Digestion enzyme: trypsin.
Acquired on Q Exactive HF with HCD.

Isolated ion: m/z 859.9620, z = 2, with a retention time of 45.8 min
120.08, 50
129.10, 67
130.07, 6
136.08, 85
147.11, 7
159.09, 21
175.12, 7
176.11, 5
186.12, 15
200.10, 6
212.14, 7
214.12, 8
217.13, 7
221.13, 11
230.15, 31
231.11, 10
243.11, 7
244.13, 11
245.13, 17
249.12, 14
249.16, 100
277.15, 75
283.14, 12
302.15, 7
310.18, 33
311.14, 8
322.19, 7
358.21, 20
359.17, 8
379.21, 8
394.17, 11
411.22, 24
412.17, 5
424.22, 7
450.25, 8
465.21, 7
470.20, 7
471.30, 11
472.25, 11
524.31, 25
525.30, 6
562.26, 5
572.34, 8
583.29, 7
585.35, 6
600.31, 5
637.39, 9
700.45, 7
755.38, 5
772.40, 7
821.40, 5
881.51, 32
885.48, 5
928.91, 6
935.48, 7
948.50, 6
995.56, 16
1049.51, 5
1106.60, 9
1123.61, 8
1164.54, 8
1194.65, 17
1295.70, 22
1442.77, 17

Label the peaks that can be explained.
mz,ion
310.18,y2 +KY
411.22,y3 +T
524.31,y4 +I
637.39,y5 +I
881.51,y7 +PF
995.56,y8 +N
1123.61,y9 +Q
1194.65,y10 +A
1295.70,y11 +T
1442.77,y12 +F
277.15,b2 +IY
424.22,b3 +F
1106.60,y9-NH3
249.16,a2
200.10,AQ internal
212.14,TK-H2O internal
217.13,PF-CO internal
221.13,FT-CO internal
230.15,TK internal
231.11,FT-H2O internal
243.11,QN internal
245.13,PF internal
249.12,FT internal
283.14,YF-CO internal
311.14,YF internal
358.21,PFI internal
359.17,NPF internal
471.30,PFII internal
572.34,PFIIT internal
120.08,imm F
136.08,imm Y

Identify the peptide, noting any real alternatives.
IYFTAQNPFIITKY 99%

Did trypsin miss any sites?
1 (after K13).